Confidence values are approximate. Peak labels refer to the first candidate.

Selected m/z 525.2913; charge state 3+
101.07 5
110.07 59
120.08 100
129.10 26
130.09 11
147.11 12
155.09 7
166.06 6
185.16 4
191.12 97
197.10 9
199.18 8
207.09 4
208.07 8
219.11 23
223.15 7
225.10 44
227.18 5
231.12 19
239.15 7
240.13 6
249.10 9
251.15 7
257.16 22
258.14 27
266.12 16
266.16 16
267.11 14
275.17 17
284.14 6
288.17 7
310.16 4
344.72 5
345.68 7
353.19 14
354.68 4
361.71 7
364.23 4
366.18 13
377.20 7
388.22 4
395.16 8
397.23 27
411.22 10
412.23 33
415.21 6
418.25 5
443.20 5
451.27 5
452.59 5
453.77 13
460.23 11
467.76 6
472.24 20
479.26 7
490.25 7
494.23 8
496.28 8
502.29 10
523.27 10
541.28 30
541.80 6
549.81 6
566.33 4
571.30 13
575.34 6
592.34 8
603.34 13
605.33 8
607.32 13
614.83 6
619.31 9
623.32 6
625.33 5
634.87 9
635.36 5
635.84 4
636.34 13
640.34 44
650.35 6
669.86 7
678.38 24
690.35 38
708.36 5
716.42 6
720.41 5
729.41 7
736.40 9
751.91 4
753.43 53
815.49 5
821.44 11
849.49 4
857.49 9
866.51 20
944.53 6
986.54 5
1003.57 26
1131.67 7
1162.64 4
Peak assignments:
y1 147.11
y2 275.17
y3 412.23
y4 541.28
y5 640.34
y6 753.43
y7 866.51
y8 1003.57
y8++ 502.29
y9 1131.67
y9++ 566.33
y10++ 634.87
y11++ 678.38
y11+++ 452.59
y12++ 751.91
b2 219.11
b4 443.20
b5 571.30
b6 708.36
b6++ 354.68
b7 821.44
b7++ 411.22
b8++ 467.76
b10 1162.64
b11++ 650.35
y1-H2O 129.10
y1-NH3 130.09
y2-H2O 257.16
y2-NH3 258.14
y4-H2O 523.27
y5-NH3 623.32
y6-NH3 736.40
y7-NH3 849.49
y8-NH3 986.54
y11-NH3++ 669.86
b6-H2O 690.35
b6-H2O++ 345.68
a2 191.12
a4 415.21
SH-CO internal 197.10
IL-CO internal 199.18
SH-H2O internal 207.09
HI-CO internal 223.15
SH internal 225.10
IL internal 227.18
EH-H2O internal 249.10
HI internal 251.15
HQ internal 266.12
HK internal 266.16
EH internal 267.11
SHK internal 353.19
HIL internal 364.23
VEH internal 366.18
LVEH internal 479.26
SHKH internal 490.25
VEHQ internal 494.23
immonium Q 101.07
immonium H 110.07
immonium F 120.08
Possible peptides:
1. AFSHKHILVEHQK: near certain
Molecular formula: C72H112N22O18 | Error: -0.3 ppm | Backbone bonds with an ion: 12 of 12 | Measured neutral mass: 1572.852 Da | Order taken from the database: none

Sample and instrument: Sample conditions: run type: standard. MS/MS fragmentation: HCD. Origin: chemical peptide synthesis.